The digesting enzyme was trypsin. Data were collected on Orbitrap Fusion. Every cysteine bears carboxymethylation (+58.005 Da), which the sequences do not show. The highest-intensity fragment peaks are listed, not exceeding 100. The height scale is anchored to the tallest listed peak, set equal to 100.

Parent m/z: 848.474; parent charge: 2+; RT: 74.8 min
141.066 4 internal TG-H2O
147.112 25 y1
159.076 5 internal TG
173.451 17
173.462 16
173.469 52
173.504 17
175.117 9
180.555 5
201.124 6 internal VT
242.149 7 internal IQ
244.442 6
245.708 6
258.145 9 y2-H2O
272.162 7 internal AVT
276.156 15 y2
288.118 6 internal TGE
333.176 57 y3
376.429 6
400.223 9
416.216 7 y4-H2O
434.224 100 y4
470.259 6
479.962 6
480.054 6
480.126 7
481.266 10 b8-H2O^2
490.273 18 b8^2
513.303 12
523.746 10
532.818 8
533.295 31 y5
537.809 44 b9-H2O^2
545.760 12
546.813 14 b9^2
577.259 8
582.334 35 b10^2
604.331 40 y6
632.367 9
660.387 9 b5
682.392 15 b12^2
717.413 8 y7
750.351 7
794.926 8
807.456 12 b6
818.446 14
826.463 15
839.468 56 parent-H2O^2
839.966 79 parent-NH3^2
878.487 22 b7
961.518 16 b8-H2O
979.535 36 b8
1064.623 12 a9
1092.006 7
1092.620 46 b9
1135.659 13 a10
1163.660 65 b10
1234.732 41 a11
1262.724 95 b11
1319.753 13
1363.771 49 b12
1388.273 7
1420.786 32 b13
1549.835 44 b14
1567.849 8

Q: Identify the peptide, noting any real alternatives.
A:
#1 RVIQYFATIAVTGEK (confident)

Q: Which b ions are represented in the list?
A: b5, b6, b7, b8, b9, b10, b11, b12, b13 and b14.

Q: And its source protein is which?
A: Myosin-2 (MYH2, Q9TV63), residues 191 to 205; the same sequence is also encoded elsewhere (other genes: 5).

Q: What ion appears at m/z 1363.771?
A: m/z 1363.771 is identified as b12, representing the first 12 residues (RVIQYFATIAVT), charge 1+.

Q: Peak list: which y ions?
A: y1, y2, y3, y4, y5, y6 and y7.